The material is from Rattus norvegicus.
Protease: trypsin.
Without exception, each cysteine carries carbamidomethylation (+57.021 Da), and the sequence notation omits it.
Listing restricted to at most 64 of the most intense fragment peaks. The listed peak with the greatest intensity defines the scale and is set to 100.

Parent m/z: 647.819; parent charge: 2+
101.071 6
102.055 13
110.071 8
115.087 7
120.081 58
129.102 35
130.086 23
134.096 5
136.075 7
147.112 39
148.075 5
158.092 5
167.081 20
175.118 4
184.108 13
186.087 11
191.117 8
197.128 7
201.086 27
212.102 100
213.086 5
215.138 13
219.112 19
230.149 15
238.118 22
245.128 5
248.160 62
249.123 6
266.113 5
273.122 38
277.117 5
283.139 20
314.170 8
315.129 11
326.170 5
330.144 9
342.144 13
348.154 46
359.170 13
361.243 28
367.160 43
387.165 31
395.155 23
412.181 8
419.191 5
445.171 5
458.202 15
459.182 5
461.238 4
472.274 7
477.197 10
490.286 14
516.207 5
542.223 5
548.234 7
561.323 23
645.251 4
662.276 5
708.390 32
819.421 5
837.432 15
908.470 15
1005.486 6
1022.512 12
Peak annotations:
147.112  y1 +K
248.160  y2 +T
361.243  y3 +I
490.286  y4 +E
561.323  y5 +A
708.390  y6 +F
837.432  y7 +E
908.470  y8 +A
1022.512  y9 +N
273.122  b2 +[+27.9949]-FP
387.165  b3 +N
458.202  b4 +A
129.102  y1-H2O
130.086  y1-NH3
230.149  y2-H2O
472.274  y4-H2O
819.421  y7-H2O
1005.486  y9-NH3
148.075  a1
245.128  a2
359.170  a3
158.092  int. NA-CO
184.108  int. PN-CO
186.087  int. NA
191.117  int. FA-CO
197.128  int. IT-H2O
201.086  int. AE
212.102  int. PN
215.138  int. IT
219.112  int. FA
249.123  int. EF-CO
277.117  int. EF
283.139  int. PNA
314.170  int. AEI
315.129  int. NAE
330.144  int. AEF-H2O
348.154  int. AEF
412.181  int. PNAE
419.191  int. AEFA
461.238  int. FAEI
477.197  int. EFAE
102.055  imm(E)
120.081  imm(F)
Leading candidate: [+27.9949]-FPNAEFAEITK (85%)
Mods: formylation on the N-terminus | Elemental formula: C60H87N13O19 | Source protein: Albumin (Alb, P02770) | Location: 247-257 | Order not shown by the fragments: F1-P2